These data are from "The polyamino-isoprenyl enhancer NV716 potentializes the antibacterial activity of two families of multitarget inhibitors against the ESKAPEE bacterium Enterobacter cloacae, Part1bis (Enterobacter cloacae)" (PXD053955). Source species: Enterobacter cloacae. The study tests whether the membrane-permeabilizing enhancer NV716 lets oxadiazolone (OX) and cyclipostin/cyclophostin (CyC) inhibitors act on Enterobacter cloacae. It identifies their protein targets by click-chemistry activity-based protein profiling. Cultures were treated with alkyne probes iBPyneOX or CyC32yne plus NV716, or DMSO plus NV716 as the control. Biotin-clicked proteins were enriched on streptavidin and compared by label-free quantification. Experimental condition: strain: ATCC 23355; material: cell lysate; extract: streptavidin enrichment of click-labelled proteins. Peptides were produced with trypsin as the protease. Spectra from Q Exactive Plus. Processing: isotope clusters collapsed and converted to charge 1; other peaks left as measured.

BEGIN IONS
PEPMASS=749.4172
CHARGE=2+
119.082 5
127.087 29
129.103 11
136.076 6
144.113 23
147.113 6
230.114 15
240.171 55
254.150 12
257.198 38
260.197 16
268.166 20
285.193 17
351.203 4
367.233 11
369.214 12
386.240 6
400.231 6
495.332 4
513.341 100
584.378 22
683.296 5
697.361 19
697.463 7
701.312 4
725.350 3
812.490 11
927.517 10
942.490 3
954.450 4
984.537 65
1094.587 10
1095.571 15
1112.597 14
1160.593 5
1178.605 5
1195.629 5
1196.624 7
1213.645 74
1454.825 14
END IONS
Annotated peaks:
147.113,y1 +K
260.197,y2 +L
513.341,y5 +PGV
584.378,y6 +A
697.463,y7 +L
812.490,y8 +D
927.517,y9 +D
984.537,y10 +G
1112.597,y11 +Q
1213.645,y12 +T
285.193,b2 +K[Carbamyl]I
386.240,b3 +T
129.103,y1-H2O
1094.587,y11-H2O
1095.571,y11-NH3
1195.629,y12-H2O
1196.624,y12-NH3
268.166,b2-NH3
369.214,b3-NH3
144.113,a1
257.198,a2
230.114,int TQ
254.150,int PGV
367.233,int PGVL
Putative peptide: K[Carbamyl]ITQGDDLAPGVLK
Confidence: high, 90%
Mods: carbamylation on K1
Error: -0.0 ppm
Backbone bonds with an ion: 10 of 13
Precursor neutral mass: 1496.820 Da
Residues the ladder does not order: K1-I2, P10-V12